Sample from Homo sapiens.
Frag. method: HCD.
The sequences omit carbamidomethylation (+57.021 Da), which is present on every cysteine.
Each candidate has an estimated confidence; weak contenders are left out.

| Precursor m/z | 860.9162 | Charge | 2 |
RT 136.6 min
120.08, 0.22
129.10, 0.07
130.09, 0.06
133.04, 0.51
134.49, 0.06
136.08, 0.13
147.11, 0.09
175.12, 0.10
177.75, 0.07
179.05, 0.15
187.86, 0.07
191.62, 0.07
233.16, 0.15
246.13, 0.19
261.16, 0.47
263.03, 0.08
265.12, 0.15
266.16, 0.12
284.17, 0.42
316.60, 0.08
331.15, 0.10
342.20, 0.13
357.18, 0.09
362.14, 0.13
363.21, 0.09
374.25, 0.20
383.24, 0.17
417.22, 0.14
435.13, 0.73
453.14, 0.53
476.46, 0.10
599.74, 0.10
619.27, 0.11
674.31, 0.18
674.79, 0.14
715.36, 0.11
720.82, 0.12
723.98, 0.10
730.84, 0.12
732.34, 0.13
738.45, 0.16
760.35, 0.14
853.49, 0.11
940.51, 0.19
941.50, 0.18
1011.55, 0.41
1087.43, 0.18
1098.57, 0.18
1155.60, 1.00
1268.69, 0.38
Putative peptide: EYCLGSASDLLEVHK, probability 99%
Formula: C74H117N19O26S
Explained intensity: 58%
Bonds covered: 10 of 14
Observed mass: 1719.818 Da
Annotation:
mz,ion
129.10,y1-H2O+
130.09,y1-NH3+
133.04,immonium C(cam)
136.08,immonium Y
147.11,y1+
265.12,a2+
266.16,y2-H2O+
284.17,y2+
331.15,CLG internal
342.20,DLL internal
383.24,y3+
435.13,b3-H2O+
453.14,b3+
738.45,y6+
853.49,y7+
940.51,y8+
1011.55,y9+
1098.57,y10+
1155.60,y11+
1268.69,y12+